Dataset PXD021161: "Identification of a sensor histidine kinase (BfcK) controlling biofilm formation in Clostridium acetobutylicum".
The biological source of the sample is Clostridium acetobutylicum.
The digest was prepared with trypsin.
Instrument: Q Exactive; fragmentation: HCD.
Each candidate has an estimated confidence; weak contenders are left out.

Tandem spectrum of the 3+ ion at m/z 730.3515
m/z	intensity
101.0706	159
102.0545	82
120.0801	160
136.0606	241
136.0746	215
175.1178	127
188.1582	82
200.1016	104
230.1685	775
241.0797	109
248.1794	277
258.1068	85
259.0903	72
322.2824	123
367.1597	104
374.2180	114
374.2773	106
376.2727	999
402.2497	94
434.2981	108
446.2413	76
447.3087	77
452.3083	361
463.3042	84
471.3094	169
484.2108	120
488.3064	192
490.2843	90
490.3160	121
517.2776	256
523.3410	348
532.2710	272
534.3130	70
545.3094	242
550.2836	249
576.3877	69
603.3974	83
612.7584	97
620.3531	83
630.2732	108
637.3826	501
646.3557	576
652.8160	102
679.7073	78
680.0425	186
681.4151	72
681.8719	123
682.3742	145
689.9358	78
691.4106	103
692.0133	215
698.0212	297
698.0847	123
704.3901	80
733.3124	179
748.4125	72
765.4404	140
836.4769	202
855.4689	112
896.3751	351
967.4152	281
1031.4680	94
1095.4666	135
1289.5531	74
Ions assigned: 376.2727: y1 | 523.3410: y2 | 637.3826: y3 | 765.4404: y4 | 836.4769: y5 | 490.2843: b2 | 733.3124: b3 | 896.3751: b4 | 967.4152: b5 | 1095.4666: b6 | 620.3531: y3-NH3 | 748.4125: y4-NH3 | 1031.4680: b6-CH4SO | 1289.5531: b8-CH4SO | 101.0706: immonium Q | 102.0545: immonium E | 120.0801: immonium F | 136.0746: immonium Y | 230.1685: whole tag
Peptide: [+229.1629]-M[+15.9949]IY[+79.9663]YAQEEAQNFK[+229.1629] [99%]
PTMs: a TMT 6/10/11-plex tag on the N-terminus, oxidation on M1, phosphorylation on Y3 and a TMT 6/10/11-plex tag on K13; Elemental formula: C90[13C]8H148N19[15N]2O31PS; Precursor error: +0.4 ppm; Share of listed intensity explained: 43%; Bond coverage: 10 of 12; Protein: ATPases with chaperone activity clpC, two ATP-binding domain (clpC, Q97EC4); Protein's organism: Clostridium acetobutylicum; Neutral mass: 2188.033 Da